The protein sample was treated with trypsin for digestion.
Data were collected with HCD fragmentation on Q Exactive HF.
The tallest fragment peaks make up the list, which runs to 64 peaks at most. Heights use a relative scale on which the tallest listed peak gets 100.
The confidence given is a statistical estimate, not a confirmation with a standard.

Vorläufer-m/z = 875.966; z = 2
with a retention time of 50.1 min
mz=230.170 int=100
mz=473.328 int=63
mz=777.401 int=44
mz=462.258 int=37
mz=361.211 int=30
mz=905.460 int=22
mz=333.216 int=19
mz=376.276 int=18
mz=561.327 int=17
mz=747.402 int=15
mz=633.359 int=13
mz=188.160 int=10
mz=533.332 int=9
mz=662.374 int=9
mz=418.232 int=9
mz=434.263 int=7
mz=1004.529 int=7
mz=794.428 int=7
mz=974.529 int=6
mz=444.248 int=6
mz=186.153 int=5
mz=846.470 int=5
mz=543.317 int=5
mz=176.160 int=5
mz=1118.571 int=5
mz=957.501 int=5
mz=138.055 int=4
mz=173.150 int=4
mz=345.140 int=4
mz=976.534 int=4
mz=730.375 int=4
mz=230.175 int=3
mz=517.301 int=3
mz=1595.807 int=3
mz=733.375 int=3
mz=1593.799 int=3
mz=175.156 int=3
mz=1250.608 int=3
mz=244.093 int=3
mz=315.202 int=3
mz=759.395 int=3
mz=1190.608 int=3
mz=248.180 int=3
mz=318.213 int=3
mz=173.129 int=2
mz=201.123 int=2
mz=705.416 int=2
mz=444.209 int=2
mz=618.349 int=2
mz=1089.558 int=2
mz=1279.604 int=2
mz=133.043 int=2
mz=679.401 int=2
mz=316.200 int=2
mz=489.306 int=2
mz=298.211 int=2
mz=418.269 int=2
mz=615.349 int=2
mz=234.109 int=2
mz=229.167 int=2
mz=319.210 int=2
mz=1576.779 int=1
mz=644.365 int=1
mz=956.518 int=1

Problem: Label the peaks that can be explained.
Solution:
ion	m/z
immonium C(cam)	133.043
internal-TV-CO	173.129
internal-TV	201.123
intact tag	230.170
internal-DQ	244.093
a1	333.216
internal-TDQ	345.140
b1	361.211
y1	376.276
a2	434.263
internal-VTDQ	444.209
b2-H2O	444.248
b2	462.258
y2	473.328
a3	533.332
b3-H2O	543.317
b3	561.327
y3-H2O	615.349
y3	633.359
b4-H2O	644.365
b4	662.374
y4-NH3	730.375
y4	747.402
b5-H2O	759.395
b5	777.401
y5	846.470
b6	905.460
y6-NH3	957.501
y6	974.529
a7	976.534
b7	1004.529
y7	1089.558
b8	1118.571
y8	1190.608

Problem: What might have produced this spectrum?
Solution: [TMT6plex]-MTVTDQVNC[Carbamidomethyl]PK[TMT6plex] - secure

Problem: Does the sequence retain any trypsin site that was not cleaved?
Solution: No missed cleavages.

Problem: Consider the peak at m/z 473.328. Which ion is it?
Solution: At m/z 473.328: y2, corresponding to the last 2 residues (PK), charge 1+.

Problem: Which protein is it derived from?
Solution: Apolipoprotein D (APOD, P05090), residues 177 to 187.